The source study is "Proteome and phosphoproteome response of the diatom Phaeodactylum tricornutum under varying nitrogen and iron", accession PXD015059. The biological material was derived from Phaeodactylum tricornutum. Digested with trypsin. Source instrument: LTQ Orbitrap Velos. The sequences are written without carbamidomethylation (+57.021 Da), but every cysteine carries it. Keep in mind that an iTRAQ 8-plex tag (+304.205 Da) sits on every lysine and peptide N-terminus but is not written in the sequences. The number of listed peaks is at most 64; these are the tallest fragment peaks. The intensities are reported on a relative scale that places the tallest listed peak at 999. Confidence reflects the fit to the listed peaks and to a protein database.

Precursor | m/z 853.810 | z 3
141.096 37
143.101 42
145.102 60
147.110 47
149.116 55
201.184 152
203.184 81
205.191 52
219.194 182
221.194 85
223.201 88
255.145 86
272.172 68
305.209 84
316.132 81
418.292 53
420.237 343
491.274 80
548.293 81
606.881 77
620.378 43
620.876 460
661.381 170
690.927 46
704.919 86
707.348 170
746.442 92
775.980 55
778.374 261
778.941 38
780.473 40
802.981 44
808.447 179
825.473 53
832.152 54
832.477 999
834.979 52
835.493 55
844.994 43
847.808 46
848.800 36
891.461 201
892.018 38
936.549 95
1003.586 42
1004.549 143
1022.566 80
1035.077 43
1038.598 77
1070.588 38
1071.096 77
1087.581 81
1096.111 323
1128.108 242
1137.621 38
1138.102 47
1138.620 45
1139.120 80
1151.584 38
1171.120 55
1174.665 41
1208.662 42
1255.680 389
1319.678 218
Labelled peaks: 255.145 y2-NH3; 272.172 y2; 305.209 cleaved tag; 316.132 int(PAM(+15.99)); 420.237 b1; 491.274 b2; 548.293 b3; 620.876 b6²⁺; 661.381 b4; 704.919 b8²⁺; 707.348 y7; 778.374 y8; 808.447 b5; 832.477 precursor-CH4SO³⁺; 834.979 b10²⁺; 847.808 precursor-H2O³⁺; 891.461 y9; 1004.549 y10; 1035.077 y17²⁺; 1038.598 y18-CH4SO²⁺; 1070.588 y18²⁺; 1071.096 y18²⁺ 13C; 1087.581 y11-CH4SO; 1151.584 y11; 1255.680 y13-CH4SO; 1319.678 y13
Leading candidate: DAGLFKPAM(+15.99)IIAGGSAYPR
Estimated probability: 99%
Molecular formula: C102[13C]14H187N29[15N]2O31S
Calculated mass: 2558.4140 Da
Matched intensity: 62%
Bond coverage: 12 of 18
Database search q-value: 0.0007
From protein: Serine hydroxymethyltransferase (PTTT1_LOCUS44092, A0A8J9TKJ8)
Position in protein: 177-195
Protein's organism: Phaeodactylum tricornutum
Neutral mass: 2558.408 Da
Order taken from the database: P7-A8, G13-Y17, P18-R19